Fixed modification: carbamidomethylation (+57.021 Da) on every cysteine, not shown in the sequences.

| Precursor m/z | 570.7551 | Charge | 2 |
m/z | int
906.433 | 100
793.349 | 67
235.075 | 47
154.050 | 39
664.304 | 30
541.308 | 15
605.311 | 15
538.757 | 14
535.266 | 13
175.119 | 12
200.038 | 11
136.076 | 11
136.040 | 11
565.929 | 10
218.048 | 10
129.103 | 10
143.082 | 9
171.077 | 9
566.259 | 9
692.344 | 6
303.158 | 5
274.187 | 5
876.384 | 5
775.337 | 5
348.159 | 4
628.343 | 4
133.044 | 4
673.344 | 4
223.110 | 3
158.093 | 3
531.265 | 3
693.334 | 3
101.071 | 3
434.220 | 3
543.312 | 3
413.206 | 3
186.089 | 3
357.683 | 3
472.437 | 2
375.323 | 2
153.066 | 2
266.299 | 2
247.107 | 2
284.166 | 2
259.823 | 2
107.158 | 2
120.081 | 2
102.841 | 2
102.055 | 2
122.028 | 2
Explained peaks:
  175.119 y_1 +R
  274.187 y_2 +V
  434.220 y_3 +C
  535.266 y_4 +T
  664.304 y_5 +E
  793.349 y_6 +E
  906.433 y_7 +I
  235.075 b_2 +SM(ox)
  348.159 b_3 +I
  158.093 y_1-NH3
  775.337 y_6-H2O
  171.077 b_2-CH4SO
  413.206 b_4-CH4SO
  538.757 precursor-CH4SO++
  102.055 imm. E
  133.044 imm. C(cam)
Best candidate: SM(ox)IEETCVR
Assignment confidence: firm
Other possibilities: nothing close
Modifications: oxidation on M2
Precursor mass error: +0.5 ppm
Matched intensity: 60%
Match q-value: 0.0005
Order not fixed by the main ion series: S1-M2

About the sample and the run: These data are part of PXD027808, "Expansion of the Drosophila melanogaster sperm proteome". The sample originates from Drosophila melanogaster. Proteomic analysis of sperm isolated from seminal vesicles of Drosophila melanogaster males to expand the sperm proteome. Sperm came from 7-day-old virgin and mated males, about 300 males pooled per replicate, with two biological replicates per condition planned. Recorded for this sample: strain: w1118; material: sperm from seminal vesicles; time: 7 days old; medium: cornmeal medium. Peptides were produced with trypsin as the protease. The mass spectrometer used for acquisition was Q Exactive.